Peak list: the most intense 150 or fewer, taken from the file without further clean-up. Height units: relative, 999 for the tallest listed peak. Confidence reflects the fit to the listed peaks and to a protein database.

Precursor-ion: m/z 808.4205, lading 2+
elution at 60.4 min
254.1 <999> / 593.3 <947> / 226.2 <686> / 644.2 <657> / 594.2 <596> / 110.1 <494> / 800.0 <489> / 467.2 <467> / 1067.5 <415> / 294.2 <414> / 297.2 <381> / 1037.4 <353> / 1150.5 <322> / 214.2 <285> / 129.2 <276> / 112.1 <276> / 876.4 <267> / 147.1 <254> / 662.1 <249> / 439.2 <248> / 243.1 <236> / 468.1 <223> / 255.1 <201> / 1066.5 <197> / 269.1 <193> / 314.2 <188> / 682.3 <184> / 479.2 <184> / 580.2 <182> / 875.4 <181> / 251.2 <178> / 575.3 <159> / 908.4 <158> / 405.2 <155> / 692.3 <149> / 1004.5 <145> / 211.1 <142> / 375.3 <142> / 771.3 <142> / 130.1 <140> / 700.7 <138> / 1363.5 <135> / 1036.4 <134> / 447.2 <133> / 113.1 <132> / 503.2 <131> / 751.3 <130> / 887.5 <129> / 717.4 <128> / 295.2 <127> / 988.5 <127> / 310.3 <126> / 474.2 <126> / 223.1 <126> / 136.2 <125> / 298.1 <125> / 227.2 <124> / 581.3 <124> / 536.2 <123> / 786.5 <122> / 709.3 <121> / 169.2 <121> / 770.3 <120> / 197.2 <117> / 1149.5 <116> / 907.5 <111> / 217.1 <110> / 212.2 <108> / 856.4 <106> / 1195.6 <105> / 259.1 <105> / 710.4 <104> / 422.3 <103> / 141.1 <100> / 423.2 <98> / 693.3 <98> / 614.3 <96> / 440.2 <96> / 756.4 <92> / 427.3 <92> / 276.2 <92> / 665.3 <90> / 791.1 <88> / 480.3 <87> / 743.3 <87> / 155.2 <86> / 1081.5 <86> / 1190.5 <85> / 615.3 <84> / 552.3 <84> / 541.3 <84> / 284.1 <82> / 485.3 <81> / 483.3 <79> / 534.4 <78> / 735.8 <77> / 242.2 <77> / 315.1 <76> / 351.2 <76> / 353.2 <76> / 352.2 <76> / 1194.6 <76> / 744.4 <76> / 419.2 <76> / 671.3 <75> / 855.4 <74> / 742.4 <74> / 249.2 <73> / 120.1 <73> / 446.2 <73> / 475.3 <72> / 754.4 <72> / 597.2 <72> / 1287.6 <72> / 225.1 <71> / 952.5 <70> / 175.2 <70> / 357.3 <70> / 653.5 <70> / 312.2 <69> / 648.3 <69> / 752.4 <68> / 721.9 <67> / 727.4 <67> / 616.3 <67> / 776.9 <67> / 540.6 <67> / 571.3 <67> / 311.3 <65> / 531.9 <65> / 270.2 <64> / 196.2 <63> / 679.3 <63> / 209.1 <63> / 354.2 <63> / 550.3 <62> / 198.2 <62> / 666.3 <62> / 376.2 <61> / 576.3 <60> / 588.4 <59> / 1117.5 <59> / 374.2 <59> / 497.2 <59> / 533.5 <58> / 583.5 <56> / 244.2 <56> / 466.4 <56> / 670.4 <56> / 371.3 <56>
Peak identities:
m/z 644.2: y10(2+)
m/z 110.1: imm(H)
m/z 467.2: b4
m/z 294.2: y2
m/z 129.2: y1-18
m/z 147.1: y1
m/z 439.2: a4
m/z 580.2: b5
m/z 575.3: y9(2+)
m/z 405.2: y3-18
m/z 700.7: y11(2+)
m/z 1036.4: y8
m/z 536.2: y4
m/z 709.3: b6
m/z 1149.5: y9
m/z 907.5: y7
m/z 217.1: b2
m/z 276.2: y2-18
m/z 665.3: y5
m/z 552.3: a5
m/z 120.1: imm(F)
m/z 312.2: b3-18
m/z 648.3: y5-17
Sequences that fit:
  DTLHLEGK[+57.0215]ELEFK (0.70)
Observed mass: 1614.826 Da

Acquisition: In terms of species, the sample is from Salmonella phage SPN3US. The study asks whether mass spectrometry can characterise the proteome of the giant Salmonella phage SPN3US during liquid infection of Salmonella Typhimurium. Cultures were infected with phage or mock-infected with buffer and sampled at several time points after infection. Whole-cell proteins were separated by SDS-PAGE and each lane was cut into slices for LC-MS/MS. Experimental condition: material: cells; medium: M9CA medium with glucose. Protease for the digest: trypsin. Spectra were acquired on Orbitrap Fusion Lumos. MS2 resolution: low (0.5 m/z tolerance).